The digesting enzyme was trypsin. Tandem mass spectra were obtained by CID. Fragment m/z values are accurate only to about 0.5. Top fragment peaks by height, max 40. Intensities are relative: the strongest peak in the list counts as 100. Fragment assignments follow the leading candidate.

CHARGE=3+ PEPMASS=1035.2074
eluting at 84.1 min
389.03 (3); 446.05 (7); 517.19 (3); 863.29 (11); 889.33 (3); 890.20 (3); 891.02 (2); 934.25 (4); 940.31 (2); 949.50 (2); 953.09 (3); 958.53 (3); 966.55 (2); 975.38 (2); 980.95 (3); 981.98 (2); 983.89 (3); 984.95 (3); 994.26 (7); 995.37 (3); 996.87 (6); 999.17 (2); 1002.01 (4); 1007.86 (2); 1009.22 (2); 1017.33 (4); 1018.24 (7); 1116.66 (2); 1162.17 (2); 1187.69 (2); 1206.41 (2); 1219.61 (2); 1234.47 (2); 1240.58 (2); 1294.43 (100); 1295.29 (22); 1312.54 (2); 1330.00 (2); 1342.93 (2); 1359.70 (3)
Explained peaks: 389.03 = b4 | 446.05 = b5 | 517.19 = b6 | 863.29 = y24(3+) | 949.50 = y17-H2O(2+) | 958.53 = y17(2+) | 1116.66 = y10 | 1187.69 = y11 | 1294.43 = y24(2+) | 1330.00 = y25(2+)
Call: [Acetyl]-AM[Oxidation]AGGAPPAPLPVVGHQFC[Carbamidomethyl]APYVVPLTVTK (60%)